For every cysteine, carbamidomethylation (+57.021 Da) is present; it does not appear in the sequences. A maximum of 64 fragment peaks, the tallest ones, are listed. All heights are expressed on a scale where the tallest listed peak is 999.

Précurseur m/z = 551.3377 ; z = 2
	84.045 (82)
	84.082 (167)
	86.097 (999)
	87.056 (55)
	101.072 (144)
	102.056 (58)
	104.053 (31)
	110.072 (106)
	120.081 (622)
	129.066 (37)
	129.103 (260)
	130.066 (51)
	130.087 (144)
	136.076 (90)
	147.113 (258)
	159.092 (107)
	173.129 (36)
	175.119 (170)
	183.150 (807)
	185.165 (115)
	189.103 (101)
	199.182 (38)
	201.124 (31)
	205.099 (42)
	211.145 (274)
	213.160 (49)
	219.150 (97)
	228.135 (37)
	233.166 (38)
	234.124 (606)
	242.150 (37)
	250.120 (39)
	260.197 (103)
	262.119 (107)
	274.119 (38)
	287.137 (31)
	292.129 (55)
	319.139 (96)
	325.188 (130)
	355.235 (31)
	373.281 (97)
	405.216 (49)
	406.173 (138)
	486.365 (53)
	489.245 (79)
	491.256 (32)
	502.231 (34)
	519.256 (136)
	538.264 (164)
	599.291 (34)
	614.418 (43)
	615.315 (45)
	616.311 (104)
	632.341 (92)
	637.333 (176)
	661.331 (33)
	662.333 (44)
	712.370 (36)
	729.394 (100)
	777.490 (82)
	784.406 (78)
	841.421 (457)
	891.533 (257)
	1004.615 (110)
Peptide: PLNYQILLK
Confidence in the match: very high, 99%
Alternatives: n/a
PTMs: none
Theoretical neutral mass: 1100.6594 Da
Mass error: +1.3 ppm
Matched intensity: 55%
Cleavages seen: 7 of 8
Protein's organism: Homo sapiens
Measured neutral mass: 1100.661 Da
Residues the ladder does not order: Y4-Q5
Interpreted peaks: 147.113 -> y1; 260.197 -> y2; 373.281 -> y3; 486.365 -> y4; 777.490 -> y6; 891.533 -> y7; 1004.615 -> y8; 211.145 -> b2; 325.188 -> b3; 616.311 -> b5; 729.394 -> b6; 129.103 -> y1-H2O; 130.087 -> y1-NH3; 712.370 -> b6-NH3; 183.150 -> a2; 228.135 -> int. LN; 242.150 -> int. QI; 292.129 -> int. YQ; 355.235 -> int. QIL; 405.216 -> int. YQI; 406.173 -> int. NYQ; 519.256 -> int. LNYQ; 84.045 -> immonium Q-NH3; 84.082 -> immonium K-NH3; 86.097 -> immonium L/I; 87.056 -> immonium N; 101.072 -> immonium Q; 136.076 -> immonium Y

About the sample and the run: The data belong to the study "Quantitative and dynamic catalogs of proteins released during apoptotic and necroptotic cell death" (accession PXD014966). Derived from Homo sapiens. Sample conditions: time: 7 h; method: label-free. Proteolytic enzyme: trypsin. These are HCD spectra.